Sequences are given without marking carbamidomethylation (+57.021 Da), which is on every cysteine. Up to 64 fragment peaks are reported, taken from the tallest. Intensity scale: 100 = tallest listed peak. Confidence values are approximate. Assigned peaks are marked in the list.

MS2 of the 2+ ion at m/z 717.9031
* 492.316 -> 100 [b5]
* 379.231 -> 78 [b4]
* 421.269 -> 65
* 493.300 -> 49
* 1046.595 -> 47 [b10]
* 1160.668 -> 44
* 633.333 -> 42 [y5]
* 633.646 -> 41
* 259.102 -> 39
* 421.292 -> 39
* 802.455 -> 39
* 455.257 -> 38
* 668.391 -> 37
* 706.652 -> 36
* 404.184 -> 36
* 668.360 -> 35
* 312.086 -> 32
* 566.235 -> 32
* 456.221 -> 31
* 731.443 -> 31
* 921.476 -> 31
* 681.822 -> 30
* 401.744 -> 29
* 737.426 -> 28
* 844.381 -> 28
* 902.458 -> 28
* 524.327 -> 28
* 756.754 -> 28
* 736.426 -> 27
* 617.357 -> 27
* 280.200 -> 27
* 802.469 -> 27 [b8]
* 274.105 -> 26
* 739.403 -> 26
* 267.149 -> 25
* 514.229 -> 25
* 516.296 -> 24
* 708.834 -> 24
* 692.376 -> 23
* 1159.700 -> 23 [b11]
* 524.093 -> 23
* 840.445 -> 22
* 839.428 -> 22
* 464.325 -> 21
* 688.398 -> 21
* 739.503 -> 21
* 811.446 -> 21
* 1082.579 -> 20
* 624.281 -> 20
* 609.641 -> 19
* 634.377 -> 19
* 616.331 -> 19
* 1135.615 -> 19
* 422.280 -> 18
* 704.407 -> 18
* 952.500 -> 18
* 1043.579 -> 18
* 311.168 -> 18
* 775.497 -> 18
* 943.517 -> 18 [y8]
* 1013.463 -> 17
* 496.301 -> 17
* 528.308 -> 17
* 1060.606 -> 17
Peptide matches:
#1 APPIIPNVPFLWA (moderate, 65%)
Observed mass: 1433.792 Da

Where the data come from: Recorded for this sample: organism: Macaca fascicularis; material: sperm. Peptides were produced with trypsin as the protease. Mass spectrometer: timsTOF Pro.